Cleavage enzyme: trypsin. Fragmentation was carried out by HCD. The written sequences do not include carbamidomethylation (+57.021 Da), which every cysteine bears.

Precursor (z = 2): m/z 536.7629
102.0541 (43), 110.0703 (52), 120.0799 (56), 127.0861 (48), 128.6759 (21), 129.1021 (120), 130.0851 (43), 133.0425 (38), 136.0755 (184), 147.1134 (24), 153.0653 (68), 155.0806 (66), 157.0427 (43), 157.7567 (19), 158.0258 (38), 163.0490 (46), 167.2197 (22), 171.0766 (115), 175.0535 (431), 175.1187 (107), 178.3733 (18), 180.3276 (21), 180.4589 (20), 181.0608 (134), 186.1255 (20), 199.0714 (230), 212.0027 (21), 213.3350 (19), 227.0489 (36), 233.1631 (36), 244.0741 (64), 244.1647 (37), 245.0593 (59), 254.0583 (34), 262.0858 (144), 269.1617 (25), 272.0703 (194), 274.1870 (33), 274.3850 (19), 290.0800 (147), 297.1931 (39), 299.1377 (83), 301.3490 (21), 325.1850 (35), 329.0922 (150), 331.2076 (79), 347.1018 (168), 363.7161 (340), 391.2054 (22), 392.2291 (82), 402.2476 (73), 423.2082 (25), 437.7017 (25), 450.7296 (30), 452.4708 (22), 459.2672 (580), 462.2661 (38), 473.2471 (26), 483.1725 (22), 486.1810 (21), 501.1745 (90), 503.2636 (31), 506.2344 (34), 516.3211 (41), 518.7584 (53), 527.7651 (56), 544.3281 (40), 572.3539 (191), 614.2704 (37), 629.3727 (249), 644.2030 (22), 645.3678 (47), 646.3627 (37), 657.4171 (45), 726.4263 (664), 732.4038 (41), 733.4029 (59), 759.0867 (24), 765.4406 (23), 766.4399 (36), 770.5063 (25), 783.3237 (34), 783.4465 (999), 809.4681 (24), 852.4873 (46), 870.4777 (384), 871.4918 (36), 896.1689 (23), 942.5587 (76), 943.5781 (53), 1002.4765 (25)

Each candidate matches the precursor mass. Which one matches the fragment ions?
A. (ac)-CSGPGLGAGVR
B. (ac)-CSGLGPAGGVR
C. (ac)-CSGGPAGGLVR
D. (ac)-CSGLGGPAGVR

The answer is A, (ac)-CSGPGLGAGVR.

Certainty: 0.99
Assignments: y9 = 783.4465 | y8 = 726.4263 | y5 = 459.2672 | a1 = 175.0535 | y10 = 870.4777 | y8++ = 363.7161 | y7 = 629.3727 | b2-H2O = 272.0703 | y6 = 572.3539 | b3 = 347.1018 | b3-H2O = 329.0922 | b2 = 290.0800 | a2 = 262.0858 | y1 = 175.1187 | b5 = 501.1745 | y9++ = 392.2291 | y3 = 331.2076 | y4 = 402.2476 | internal GP = 155.0806 | internal GP-CO = 127.0861 | imm C(cam) = 133.0425 | internal GPGL = 325.1850 | y2 = 274.1870